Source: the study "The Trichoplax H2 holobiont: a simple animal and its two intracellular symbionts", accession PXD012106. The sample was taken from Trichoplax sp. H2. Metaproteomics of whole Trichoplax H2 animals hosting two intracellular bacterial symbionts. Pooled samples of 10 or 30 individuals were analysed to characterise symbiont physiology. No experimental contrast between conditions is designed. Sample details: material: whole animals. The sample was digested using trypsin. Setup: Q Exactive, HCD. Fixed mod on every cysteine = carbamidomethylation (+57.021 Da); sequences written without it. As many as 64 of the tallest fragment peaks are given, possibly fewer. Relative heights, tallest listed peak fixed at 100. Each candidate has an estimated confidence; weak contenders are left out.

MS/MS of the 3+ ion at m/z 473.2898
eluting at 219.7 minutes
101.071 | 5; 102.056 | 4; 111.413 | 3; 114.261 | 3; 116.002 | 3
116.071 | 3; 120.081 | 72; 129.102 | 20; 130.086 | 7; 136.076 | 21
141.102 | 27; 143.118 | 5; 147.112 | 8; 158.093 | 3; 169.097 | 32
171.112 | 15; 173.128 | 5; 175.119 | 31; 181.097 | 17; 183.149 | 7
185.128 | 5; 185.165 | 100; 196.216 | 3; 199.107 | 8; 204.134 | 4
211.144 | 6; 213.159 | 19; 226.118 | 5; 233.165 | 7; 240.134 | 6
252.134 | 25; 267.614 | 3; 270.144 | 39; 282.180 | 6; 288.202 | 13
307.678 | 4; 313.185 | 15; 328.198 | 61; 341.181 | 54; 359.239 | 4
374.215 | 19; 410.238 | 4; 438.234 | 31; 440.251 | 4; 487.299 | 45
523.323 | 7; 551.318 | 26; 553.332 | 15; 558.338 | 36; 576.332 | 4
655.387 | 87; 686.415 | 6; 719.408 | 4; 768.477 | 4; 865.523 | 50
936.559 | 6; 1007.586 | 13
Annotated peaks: 175.119 (y1 +R) | 374.215 (y3 +AQ) | 487.299 (y4 +L) | 558.338 (y5 +A) | 655.387 (y6 +P) | 328.198 (y6++) | 768.477 (y7 +L) | 865.523 (y8 +P) | 936.559 (y9 +A) | 1007.586 (y10 +A) | 213.159 (b2 +VI) | 553.332 (b6) | 158.093 (y1-NH3) | 185.165 (a2) | 141.102 (internal AP-CO) | 169.097 (internal AP) | 171.112 (internal PT-CO) | 181.097 (internal PT-H2O) | 183.149 (internal IP-CO) | 185.128 (internal AL) | 199.107 (internal PT) | 211.144 (internal IP) | 240.134 (internal AAP) | 252.134 (internal PTA-H2O) | 270.144 (internal PTA) | 282.180 (internal APL) | 313.185 (internal LAQ) | 341.181 (internal PTAA) | 438.234 (internal PTAAP) | 551.318 (internal PTAAPL) | 101.071 (immonium Q)
Call: VIPTAAPLPALAQR (almost certain, 99%)
Mods: none
Share of listed intensity explained: 78%
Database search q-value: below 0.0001
Observed mass: 1416.848 Da
Order taken from the database: V1-I2, P3-T4, A12-Q13